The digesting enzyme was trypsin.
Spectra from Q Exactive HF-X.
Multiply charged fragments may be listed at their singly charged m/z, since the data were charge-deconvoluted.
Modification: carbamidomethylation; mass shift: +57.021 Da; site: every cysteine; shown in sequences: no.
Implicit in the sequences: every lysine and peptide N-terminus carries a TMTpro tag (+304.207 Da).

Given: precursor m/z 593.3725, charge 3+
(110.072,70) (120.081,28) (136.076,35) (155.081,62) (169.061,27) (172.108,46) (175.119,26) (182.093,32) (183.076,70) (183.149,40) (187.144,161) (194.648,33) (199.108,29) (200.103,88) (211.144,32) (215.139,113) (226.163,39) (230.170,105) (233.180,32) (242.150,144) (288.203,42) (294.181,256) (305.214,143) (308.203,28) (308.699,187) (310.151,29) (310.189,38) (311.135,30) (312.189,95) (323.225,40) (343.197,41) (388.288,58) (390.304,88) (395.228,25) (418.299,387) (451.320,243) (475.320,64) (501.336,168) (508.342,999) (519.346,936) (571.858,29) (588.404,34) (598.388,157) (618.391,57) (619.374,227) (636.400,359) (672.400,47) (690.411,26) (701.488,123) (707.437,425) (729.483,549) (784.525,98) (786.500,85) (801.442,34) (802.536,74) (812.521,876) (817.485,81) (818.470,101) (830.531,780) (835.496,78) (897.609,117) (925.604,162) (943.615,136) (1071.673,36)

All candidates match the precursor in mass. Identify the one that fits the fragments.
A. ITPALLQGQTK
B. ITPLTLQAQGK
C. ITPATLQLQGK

(B)

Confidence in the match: 99%
Peaks accounted for: 508.342: y2, 519.346: b2, 812.521: b5-H2O, 830.531: b5, 729.483: b4, 707.437: y4, 418.299: b1, 636.400: y3, 294.181: internal TPL-H2O, 451.320: y1, 619.374: y3-NH3, 501.336: b2-H2O, 925.604: b6-H2O, 187.144: internal LT-CO, 598.388: b3-H2O, 242.150: internal LQ, 305.214: cleaved tag, 943.615: b6, 701.488: a4, 215.139: internal LT, 818.470: y5-NH3, 312.189: internal TPL, 390.304: a1, 200.103: internal QA, 835.496: y5, 802.536: a5, 618.391: y3-H2O, 672.400: y10-NH3++, 172.108: internal QA-CO, 343.197: internal TLQ, 183.149: internal PL-CO, 226.163: y1++, 310.189: y3-NH3++, 1071.673: b7, 588.404: a3, 211.144: internal PL, 199.108: internal TP, 690.411: y4-NH3